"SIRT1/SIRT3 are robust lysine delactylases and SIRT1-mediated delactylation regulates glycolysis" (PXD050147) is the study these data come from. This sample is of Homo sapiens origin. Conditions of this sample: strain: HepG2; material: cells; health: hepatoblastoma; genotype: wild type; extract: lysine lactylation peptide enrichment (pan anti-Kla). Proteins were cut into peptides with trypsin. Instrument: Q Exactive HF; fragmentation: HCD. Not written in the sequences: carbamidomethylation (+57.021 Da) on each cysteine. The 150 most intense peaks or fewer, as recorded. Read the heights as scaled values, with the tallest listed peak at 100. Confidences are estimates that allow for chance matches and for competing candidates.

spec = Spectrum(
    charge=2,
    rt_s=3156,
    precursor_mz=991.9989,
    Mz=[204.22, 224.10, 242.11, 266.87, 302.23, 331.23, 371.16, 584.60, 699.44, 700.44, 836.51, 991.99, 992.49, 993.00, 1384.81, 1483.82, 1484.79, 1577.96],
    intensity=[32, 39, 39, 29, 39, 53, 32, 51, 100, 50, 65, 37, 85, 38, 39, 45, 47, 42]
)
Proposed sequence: GPSEETGGAVFDHPAK(lac)IAK
Certainty: less likely, 35%
Could also be: none close
Observed mass: 1981.983 Da
Peaks accounted for: {"224.10": "b3-H2O", "242.11": "b3", "331.23": "y3", "371.16": "b4", "699.44": "y6", "700.44": "y6 M+1", "836.51": "y7", "1483.82": "y14"}